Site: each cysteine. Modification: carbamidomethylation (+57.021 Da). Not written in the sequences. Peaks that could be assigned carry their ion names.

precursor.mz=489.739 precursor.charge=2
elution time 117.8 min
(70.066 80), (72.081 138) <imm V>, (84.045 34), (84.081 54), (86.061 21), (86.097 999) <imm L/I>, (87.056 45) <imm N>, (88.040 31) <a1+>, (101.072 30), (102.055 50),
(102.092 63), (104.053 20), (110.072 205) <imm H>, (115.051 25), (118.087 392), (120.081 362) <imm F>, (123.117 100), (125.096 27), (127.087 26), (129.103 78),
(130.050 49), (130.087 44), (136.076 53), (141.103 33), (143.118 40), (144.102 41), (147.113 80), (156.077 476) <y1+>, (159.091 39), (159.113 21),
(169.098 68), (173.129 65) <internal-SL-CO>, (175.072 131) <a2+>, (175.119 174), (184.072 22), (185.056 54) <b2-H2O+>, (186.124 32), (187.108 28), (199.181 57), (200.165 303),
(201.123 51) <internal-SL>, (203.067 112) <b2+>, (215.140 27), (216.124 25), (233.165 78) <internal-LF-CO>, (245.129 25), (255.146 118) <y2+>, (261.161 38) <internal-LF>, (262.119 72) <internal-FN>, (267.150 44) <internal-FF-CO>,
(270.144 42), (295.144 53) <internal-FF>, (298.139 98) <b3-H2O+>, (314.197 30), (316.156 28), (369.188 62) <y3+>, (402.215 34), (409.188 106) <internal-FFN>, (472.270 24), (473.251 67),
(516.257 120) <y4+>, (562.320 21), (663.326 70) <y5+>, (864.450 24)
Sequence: DSLFFNVH
Estimated confidence: 0.99
Modifications: none | Elemental formula: C46H63N11O13 | Bond coverage: 6 of 7 | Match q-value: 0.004 | Measured neutral mass: 977.463 Da | Stretches of unproven order: D1-S2

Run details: Species listed for the study: Caenorhabditis elegans and Homo sapiens. The proteins underwent trypsin digestion. Spectra were acquired by HCD fragmentation; the instrument was Q Exactive HF.